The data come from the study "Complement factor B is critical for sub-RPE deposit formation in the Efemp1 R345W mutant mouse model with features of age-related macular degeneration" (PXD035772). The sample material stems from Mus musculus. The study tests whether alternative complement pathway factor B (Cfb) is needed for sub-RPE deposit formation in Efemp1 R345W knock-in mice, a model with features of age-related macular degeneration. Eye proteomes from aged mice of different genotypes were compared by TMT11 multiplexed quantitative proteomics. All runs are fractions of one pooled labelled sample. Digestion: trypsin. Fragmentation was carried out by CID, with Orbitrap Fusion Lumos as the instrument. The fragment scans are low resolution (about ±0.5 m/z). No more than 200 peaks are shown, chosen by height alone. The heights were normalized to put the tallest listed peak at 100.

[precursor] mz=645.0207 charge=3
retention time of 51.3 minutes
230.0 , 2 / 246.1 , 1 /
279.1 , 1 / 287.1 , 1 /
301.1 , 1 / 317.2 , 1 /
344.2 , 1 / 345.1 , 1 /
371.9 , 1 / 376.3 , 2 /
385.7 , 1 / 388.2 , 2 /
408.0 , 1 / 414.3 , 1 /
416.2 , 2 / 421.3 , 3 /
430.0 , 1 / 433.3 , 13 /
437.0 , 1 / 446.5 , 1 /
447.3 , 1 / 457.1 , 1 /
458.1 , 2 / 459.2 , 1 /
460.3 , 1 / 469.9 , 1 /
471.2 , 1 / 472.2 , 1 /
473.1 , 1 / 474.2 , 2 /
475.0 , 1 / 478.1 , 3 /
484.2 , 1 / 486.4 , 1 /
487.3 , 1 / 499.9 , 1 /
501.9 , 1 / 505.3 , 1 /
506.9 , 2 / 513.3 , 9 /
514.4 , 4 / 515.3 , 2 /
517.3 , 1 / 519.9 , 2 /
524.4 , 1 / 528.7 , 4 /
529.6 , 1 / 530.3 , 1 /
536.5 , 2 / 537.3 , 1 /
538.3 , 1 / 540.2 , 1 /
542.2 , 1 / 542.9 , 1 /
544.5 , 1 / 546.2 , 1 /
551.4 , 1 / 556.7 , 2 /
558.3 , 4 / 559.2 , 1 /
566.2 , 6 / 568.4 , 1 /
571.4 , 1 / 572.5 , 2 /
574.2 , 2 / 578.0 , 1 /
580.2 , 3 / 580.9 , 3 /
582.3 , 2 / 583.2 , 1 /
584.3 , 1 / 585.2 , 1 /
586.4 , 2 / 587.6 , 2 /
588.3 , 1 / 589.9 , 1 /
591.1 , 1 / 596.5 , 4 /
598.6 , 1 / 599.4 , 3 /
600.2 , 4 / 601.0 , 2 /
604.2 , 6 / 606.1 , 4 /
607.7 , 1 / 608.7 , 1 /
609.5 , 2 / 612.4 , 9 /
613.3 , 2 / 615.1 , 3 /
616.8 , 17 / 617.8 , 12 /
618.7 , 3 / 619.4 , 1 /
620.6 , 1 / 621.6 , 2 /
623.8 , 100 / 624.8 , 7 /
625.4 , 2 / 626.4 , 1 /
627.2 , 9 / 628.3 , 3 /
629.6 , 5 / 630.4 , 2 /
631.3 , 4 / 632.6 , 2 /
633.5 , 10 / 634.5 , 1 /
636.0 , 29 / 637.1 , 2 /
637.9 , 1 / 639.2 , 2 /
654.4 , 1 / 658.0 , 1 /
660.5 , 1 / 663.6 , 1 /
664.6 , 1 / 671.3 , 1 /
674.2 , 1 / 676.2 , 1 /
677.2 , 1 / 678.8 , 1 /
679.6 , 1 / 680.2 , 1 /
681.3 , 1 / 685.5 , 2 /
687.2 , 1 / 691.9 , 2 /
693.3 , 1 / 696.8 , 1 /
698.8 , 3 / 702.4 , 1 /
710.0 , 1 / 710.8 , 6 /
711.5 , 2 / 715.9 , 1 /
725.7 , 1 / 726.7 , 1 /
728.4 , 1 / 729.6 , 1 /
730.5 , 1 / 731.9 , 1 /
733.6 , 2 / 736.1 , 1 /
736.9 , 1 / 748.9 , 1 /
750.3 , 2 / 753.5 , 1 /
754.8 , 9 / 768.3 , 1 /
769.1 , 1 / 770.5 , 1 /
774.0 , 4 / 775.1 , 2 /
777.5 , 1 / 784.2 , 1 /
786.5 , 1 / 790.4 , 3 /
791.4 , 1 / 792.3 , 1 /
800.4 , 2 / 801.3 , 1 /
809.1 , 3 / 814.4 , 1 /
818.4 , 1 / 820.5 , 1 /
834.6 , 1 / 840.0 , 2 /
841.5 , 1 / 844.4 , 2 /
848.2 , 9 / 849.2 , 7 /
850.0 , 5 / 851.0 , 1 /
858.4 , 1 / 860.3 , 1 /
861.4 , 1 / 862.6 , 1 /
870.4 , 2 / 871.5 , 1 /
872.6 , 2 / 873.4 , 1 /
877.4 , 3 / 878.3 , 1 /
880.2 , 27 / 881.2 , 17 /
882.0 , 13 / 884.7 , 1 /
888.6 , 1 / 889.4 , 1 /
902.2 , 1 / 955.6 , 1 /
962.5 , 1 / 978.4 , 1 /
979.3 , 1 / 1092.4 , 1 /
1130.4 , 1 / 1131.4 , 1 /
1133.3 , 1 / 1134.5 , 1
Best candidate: (+229.16)-RTALVANTSNM(+31.99)PVAAR
How sure: 0.90
Elemental formula: C77[13C]4H142N25[15N]O26S
Error: -0.6 ppm
Explained intensity: 30%
Backbone bonds with an ion: 8 of 15
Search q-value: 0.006
From protein: V-type proton ATPase catalytic subunit A (Atp6v1a, P50516)
Species: Mus musculus
Observed mass: 1932.040 Da
Order taken from the database: R1-A3, L4-T8
Annotated peaks: 623.8 [y12-NH3^2], 880.2 [b15^2], 513.3 [y5], 710.8 [b11^2], 629.6 [b10^2], 528.7 [b8^2], 514.4 [y5+i], 558.3 [b3], 877.4 [y8], 790.4 [y7], 809.1 [b13^2], 416.2 [y4], 559.2 [b3+i], 878.3 [y8+i], 791.4 [y7+i]